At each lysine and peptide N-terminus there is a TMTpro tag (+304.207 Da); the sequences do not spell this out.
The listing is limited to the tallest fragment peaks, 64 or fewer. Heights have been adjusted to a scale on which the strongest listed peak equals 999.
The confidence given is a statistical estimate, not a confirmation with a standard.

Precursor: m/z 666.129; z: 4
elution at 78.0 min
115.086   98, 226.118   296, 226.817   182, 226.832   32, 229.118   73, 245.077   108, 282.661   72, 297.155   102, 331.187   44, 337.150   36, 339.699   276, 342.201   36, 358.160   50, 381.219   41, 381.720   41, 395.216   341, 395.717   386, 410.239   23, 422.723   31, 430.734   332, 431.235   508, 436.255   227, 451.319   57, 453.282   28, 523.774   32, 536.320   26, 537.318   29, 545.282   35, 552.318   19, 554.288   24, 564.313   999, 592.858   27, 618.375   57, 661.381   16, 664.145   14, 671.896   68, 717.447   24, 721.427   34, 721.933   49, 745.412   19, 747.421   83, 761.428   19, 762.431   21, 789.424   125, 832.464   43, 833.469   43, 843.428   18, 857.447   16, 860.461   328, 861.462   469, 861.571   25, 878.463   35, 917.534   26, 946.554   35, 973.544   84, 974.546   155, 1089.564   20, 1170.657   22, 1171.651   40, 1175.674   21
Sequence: ALEEMQTIVGTGEDKK
Est. probability: 0.90
Modifications: only the fixed ones; Chemical formula: C97[13C]21H200N22[15N]6O37S; Bond coverage: 7 of 15; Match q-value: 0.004; Precursor neutral mass: 2660.487 Da
Peak identities:
- y1, 451.319
- y5++, 592.858
- y7++, 671.896
- y8++, 721.427
- b3, 618.375
- b4, 747.421
- b5, 878.463
- b5-H2O, 860.461
- b7-H2O, 1089.564
- y8++ isotope, 721.933

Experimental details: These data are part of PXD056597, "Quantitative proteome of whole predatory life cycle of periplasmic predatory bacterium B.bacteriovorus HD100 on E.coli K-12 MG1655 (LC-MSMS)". Sample: Bdellovibrio bacteriovorus HD100. The sample: strain: HD100 and K-12 MG1655; material: cell pellet; genotype: wild type; medium: Ca/HEPES buffer. The peptides come from proteins digested with trypsin. Instrument used: Orbitrap Fusion Lumos.